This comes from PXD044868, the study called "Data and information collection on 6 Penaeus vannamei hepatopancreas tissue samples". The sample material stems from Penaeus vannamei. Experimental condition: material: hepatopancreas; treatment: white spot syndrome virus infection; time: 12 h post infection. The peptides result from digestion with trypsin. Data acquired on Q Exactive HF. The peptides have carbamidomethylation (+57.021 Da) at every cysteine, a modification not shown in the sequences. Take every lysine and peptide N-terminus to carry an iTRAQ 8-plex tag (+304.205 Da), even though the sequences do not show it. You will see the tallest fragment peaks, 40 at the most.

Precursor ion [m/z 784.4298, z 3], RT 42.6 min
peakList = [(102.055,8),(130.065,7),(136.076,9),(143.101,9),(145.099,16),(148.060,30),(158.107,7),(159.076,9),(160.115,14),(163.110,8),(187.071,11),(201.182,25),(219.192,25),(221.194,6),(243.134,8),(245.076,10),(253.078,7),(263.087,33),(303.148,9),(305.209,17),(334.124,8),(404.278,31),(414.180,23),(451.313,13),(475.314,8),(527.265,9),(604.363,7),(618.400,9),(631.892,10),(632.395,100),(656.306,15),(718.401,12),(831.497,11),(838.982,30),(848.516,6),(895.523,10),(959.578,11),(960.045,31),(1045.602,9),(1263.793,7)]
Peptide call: VAENLKPMGQIEVADE
Chance of being right: 99%
Next best: none in contention
Modifications: only the fixed ones; Elemental formula: C88[13C]14H171N25[15N]2O33S; Mass error: +0.5 ppm; Organism: Penaeus vannamei; Order not fixed by the main ion series: L5-K6, P7-Q10
Assigned peaks: 148.060 is y1, 263.087 is y2, 334.124 is y3, 404.278 is b1, 475.314 is b2, 604.363 is b3, 718.401 is b4, 1263.793 is b6, 632.395 is b6²⁺, 838.982 is b10²⁺, 895.523 is b11²⁺, 960.045 is b12²⁺, 245.076 is y2-H2O, 159.076 is int AD-CO, 187.071 is int AD, 243.134 is int IE, 414.180 is int PMGQ, 527.265 is int PMGQI, 656.306 is int PMGQIE, 102.055 is immonium E, 305.209 is whole tag